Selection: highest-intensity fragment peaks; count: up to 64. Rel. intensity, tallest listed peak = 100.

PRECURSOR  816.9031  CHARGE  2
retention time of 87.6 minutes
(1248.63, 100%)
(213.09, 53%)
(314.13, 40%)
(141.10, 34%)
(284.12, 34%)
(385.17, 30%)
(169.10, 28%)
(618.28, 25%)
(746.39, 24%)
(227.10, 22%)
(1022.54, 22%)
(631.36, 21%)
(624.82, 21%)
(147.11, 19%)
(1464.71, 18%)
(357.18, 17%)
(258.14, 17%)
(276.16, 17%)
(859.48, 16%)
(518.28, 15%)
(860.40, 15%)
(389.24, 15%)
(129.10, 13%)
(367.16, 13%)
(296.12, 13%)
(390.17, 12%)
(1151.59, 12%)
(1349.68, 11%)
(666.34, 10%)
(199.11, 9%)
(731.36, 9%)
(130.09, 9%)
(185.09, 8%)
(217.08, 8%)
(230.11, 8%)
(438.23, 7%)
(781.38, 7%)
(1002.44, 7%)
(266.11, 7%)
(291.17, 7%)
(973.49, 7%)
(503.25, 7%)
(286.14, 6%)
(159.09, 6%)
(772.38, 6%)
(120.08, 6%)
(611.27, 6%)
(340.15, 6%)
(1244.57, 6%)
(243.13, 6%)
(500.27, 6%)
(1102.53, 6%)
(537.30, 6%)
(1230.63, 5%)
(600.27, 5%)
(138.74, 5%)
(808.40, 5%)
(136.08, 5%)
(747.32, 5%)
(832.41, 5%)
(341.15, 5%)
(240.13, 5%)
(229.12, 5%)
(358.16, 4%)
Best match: APDTPEYIDIEIEK - confident, 99%
Elemental formula: C73H113N15O27 | Theoretical neutral mass: 1631.7930 Da | Bonds covered: 13 of 13 | Neutral mass: 1631.792 Da
Fragment assignments:
129.10  y1-H2O
130.09  y1-NH3
136.08  imm Y
141.10  a2
147.11  y1
169.10  b2
185.09  internal PD-CO
199.11  internal TP
213.09  internal PD
217.08  internal DT
227.10  internal PE
229.12  internal ID
243.13  internal IE
258.14  y2-H2O
266.11  b3-H2O
276.16  y2
284.12  b3
296.12  internal PDT-H2O
314.13  internal PDT
340.15  internal DIE-H2O
357.18  a4
358.16  internal DIE
367.16  b4-H2O
385.17  b4
389.24  y3
390.17  internal PEY
500.27  y4-H2O
503.25  internal PEYI
518.28  y4
611.27  b6
618.28  internal PEYID
624.82  y10++
631.36  y5
666.34  y11-H2O++
731.36  internal PEYIDI
746.39  y6
772.38  y13-H2O++
781.38  y13++
859.48  y7
1002.44  b9
1022.54  y8
1151.59  y9
1230.63  y10-H2O
1244.57  b11
1248.63  y10
1349.68  y11
1464.71  y12

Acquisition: Source organism: Marchantia polymorpha. The peptides come from proteins digested with trypsin. Precursors were fragmented using HCD; instrument: Orbitrap Exploris 480.